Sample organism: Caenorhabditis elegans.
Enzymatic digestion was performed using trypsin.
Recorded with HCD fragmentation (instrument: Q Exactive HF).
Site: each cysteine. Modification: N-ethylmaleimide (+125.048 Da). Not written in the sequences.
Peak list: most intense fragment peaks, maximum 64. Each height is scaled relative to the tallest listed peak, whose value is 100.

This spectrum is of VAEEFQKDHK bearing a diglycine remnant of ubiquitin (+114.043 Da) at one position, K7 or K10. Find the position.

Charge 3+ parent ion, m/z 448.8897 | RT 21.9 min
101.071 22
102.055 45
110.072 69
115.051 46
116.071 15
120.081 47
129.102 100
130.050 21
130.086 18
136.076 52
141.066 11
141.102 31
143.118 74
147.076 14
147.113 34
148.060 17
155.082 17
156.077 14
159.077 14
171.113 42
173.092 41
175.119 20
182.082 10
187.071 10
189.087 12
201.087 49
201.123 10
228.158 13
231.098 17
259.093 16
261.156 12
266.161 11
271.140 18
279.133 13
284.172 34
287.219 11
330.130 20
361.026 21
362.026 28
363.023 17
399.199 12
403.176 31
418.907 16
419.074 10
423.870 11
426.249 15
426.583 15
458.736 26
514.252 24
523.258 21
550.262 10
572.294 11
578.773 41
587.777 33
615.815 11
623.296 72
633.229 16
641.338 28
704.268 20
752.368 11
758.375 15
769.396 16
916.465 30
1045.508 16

The modification sits at K7, so the peptide is VAEEFQK(+114.04)DHK. K7, not K10, is consistent with y1 at 147.113, y2 at 284.172 and y3 at 399.199.

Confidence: 99%
What each peak is:
mz,ion
101.071,imm(Q)
102.055,imm(E)
110.072,imm(H)
120.081,imm(F)
129.102,y1-H2O
130.086,y1-NH3
143.118,a2
147.113,y1
171.113,b2
173.092,internal AE-CO
201.087,internal AE
231.098,internal EE-CO
259.093,internal EE
266.161,y2-H2O
284.172,y2
330.130,internal AEE
399.199,y3
458.736,y6^2+
514.252,y7-H2O^2+
523.258,y7^2+
578.773,y8-H2O^2+
587.777,y8^2+
623.296,y9^2+
641.338,y4
752.368,y5-NH3
769.396,y5
916.465,y6
1045.508,y7